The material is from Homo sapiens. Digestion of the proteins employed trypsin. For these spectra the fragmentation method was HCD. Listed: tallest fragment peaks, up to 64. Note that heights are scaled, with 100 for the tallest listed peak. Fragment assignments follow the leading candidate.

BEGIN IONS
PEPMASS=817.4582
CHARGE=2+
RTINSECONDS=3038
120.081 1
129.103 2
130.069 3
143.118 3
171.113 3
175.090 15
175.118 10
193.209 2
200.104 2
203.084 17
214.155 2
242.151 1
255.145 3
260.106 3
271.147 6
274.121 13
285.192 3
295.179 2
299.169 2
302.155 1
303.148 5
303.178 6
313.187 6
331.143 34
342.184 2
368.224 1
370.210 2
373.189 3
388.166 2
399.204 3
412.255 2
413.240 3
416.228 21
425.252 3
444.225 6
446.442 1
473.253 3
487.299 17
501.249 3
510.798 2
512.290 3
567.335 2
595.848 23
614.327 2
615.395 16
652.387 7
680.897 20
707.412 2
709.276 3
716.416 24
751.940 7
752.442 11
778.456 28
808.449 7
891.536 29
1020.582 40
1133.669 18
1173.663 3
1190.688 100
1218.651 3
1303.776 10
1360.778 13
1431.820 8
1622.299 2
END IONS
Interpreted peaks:
mz,ion
175.118,y1
303.178,y2
487.299,y4
615.395,y5
778.456,y6
891.536,y7
1020.582,y8
510.798,y8(2+)
1133.669,y9
567.335,y9(2+)
1190.688,y10
595.848,y10(2+)
1303.776,y11
652.387,y11(2+)
1360.778,y12
680.897,y12(2+)
1431.820,y13
716.416,y13(2+)
751.940,y14(2+)
203.084,b2
274.121,b3
331.143,b4
444.225,b5
501.249,b6
614.327,b7
1218.651,b12
1173.663,y10-17
707.412,y13-18(2+)
175.090,a2
303.148,a4
473.253,a6
808.449,parent-18(2+)
143.118,int. GI-28
171.113,int. GI
200.104,int. AAG
214.155,int. IQ-28
242.151,int. IQ
299.169,int. AGIG
313.187,int. AIQ
413.240,int. IGLE
752.442,y14(2+) isotope
Ranking:
  MAAGIGLELYKAIQR	0.99
Elemental formula: C73H124N20O20S | Calculated mass: 1632.9021 Da | Error: -0.2 ppm | Backbone bonds with an ion: 14 of 14 | Protein: Retinoid-inducible serine carboxypeptidase (SCPEP1, Q9HB40) | Location: 172-186 | Species: Homo sapiens | Precursor neutral mass: 1632.902 Da | Order not fixed by the main ion series: none